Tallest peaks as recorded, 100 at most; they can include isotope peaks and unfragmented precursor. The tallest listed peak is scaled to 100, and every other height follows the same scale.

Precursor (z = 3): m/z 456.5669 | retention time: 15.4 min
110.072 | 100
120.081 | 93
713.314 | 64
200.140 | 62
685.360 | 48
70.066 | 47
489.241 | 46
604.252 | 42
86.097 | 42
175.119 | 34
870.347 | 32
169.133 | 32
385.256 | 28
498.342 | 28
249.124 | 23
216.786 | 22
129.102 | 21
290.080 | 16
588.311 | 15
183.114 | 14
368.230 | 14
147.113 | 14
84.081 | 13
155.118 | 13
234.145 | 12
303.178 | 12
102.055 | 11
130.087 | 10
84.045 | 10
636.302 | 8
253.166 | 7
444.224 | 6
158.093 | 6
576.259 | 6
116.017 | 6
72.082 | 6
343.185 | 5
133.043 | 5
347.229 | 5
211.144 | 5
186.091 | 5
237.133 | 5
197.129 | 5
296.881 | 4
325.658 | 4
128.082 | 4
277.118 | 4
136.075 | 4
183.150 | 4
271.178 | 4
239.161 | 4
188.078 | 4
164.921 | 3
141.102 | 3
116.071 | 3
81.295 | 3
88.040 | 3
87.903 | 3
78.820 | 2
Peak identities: Imm-H 110.072; Imm-P 70.066; b4 604.252; Imm-L/I 86.097; y1 175.119; b6 870.347; y3 385.256; y4 498.342; y3-NH3 368.230; Imm-E 102.055; Imm-E-H2O 84.045; b3 444.224; y1-NH3 158.093; a4 576.259; Imm-C(cam) 133.043; y2-NH3 271.178
Best match: [+57.0215]-RETC[+57.0215]HELPIR
P(correct): 45%
Close rivals: RE[+57.0215]TC[+57.0215]HELPIR [10%]

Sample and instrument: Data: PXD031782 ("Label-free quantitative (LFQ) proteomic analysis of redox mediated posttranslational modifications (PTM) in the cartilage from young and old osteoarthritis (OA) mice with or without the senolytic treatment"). The sample was prepared from Mus musculus. Conditions of this sample: strain: C57BL/6; material: knee joint cartilage; health: osteoarthritis (anterior cruciate ligament transection). Proteins were cut into peptides with trypsin. Spectra were acquired on Q Exactive HF.